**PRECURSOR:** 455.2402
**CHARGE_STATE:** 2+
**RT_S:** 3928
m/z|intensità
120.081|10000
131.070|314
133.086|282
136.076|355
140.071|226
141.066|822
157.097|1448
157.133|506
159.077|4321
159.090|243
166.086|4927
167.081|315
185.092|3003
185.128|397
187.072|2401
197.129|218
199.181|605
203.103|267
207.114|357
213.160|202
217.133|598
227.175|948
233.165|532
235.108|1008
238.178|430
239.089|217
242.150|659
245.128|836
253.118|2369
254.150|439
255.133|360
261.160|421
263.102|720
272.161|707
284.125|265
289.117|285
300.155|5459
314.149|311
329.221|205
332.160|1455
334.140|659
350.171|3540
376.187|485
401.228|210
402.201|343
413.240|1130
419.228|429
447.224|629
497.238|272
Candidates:
* DAILFPSF (50%)
* DALLFPSF (50%)
Mass alone cannot separate the I and L versions.
Ions assigned, assuming the first:
y_1: 166.086
y_2: 253.118
y_3: 350.171
y_4: 497.238
b_2: 187.072
b_3: 300.155
b_4: 413.240
y_2-H2O: 235.108
y_3-H2O: 332.160
a_2: 159.077
a_3: 272.161
internal PS-CO: 157.097
internal AI-CO: 157.133
internal PS-H2O: 167.081
internal PS: 185.092
internal AI: 185.128
internal IL-CO: 199.181
internal FP-CO: 217.133
internal IL: 227.175
internal LF-CO: 233.165
internal FP: 245.128
internal LF: 261.160
F immonium: 120.081

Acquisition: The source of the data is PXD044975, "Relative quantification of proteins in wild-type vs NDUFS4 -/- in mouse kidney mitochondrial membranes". Derived from Mus musculus. The protease here was trypsin. Instrument: Q Exactive HF, HCD.